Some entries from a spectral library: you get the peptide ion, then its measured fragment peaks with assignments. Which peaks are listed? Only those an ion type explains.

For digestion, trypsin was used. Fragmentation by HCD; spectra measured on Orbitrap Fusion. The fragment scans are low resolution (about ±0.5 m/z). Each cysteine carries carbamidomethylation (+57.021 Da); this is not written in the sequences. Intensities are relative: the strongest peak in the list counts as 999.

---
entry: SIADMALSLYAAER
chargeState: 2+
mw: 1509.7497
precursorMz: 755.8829
m_z: [136.05, 157.15, 173.11, 175.06, 201.10, 272.13, 387.25, 446.25, 490.33, 500.12, 609.38, 722.45, 809.41, 810.50, 922.60, 923.44, 993.64, 994.60, 1124.51, 1239.65, 1310.57, 1311.62]
rel: [182, 161, 705, 233, 470, 174, 333, 133, 223, 265, 460, 327, 999, 153, 859, 153, 804, 285, 286, 515, 564, 268]
annotation: ["Imm-Y", "y1-H2O+", "a2+", "y1+", "b2+", "b3+", "b4+", "y4+", "a5+", "b5-H2O+", "y5+", "y6+", "y7+", "y7+ M+1", "y8+", "y8+ M+1", "y9+", "y9+ M+1", "y10+", "y11+", "y12+", "y12+ M+1"]
Estimated confidence: very strong

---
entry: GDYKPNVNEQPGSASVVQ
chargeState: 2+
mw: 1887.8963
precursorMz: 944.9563
m_z: [128.99, 147.06, 246.16, 446.19, 729.52, 744.37, 745.43, 773.15, 774.35, 872.15, 1017.52, 1128.48, 1145.51, 1146.55, 1643.77]
rel: [277, 518, 869, 119, 320, 814, 153, 322, 323, 179, 183, 160, 999, 247, 106]
annotation: ["y1-H2O+", "y1+", "y2+", "b4-H2O+", "b14++", "y8+", "y8+ M+1", "b15++", "b7+", "b17++", "b9+", "b10-NH3+", "b10+", "b10+ M+1", "b16+"]
Estimated confidence: very strong